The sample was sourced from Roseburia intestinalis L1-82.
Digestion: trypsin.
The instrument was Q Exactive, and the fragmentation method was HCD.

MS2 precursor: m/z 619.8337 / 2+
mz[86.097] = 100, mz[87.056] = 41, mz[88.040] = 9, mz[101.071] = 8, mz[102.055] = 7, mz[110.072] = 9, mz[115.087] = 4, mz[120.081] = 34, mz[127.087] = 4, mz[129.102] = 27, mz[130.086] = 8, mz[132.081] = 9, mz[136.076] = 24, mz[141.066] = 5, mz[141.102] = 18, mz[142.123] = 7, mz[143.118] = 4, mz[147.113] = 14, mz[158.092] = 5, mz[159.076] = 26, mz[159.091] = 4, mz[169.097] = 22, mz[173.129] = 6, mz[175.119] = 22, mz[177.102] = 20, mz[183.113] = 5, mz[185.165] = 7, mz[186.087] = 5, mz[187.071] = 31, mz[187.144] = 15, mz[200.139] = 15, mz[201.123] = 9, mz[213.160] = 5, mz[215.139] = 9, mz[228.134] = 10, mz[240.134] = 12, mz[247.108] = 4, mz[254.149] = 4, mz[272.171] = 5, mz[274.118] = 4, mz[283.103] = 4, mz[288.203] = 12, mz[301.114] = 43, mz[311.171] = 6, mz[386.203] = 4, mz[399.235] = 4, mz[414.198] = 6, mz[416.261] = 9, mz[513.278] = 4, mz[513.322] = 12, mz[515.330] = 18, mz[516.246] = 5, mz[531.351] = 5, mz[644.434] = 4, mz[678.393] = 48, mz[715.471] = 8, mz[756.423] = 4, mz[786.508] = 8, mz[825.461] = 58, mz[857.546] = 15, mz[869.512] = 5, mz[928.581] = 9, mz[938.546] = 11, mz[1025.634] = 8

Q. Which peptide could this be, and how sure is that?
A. DANLFYVQLR
Estimated probability: 0.99

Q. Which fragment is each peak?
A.
y1 +R	175.119
y2 +L	288.203
y3 +Q	416.261
y4 +V	515.330
y5 +Y	678.393
y6 +F	825.461
y7 +L	938.546
b2 +DA	187.071
b3 +N	301.114
b4 +L	414.198
y1-NH3	158.092
y3-NH3	399.235
b3-H2O	283.103
a1	88.040
a2	159.076
a4	386.203
AN internal	186.087
NL-CO internal	200.139
NL internal	228.134
imm L/I	86.097
imm N	87.056
imm Q	101.071
imm F	120.081
imm Y	136.076
Probably mixed in: ITPAAAALGTLLK (2+), giving y1 147.113, b2 215.139, y5 531.351, y6 644.434, y7 715.471, y8 786.508, y9 857.546, y10 928.581, y11 1025.634